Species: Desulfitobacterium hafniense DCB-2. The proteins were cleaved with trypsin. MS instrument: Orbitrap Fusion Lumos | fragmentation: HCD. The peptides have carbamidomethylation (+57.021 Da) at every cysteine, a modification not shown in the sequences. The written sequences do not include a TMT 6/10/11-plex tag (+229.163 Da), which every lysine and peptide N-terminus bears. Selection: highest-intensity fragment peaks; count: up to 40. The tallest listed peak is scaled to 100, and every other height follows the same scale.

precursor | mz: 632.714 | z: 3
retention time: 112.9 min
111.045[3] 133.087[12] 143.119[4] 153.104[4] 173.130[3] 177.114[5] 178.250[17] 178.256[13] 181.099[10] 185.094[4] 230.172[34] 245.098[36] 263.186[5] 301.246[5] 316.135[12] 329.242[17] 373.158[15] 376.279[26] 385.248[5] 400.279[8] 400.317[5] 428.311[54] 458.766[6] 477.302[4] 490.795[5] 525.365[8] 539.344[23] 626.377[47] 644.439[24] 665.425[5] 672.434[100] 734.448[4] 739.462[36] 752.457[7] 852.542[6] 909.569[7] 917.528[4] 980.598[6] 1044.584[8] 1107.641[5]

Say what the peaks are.
230.172 [cleaved tag], 245.098 [internal PM[Oxidation]], 301.246 [a1], 316.135 [internal PM[Oxidation]A], 329.242 [b1], 373.158 [internal PM[Oxidation]AG], 376.279 [y1], 400.317 [a2], 428.311 [b2], 525.365 [b3], 539.344 [y2], 626.377 [y3], 644.439 [a4], 672.434 [b4], 739.462 [y4], 852.542 [y5], 909.569 [y6], 980.598 [y7], 1044.584 [b8]

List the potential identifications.
VVPFPM[Oxidation]AGILSYK
Confidence: firm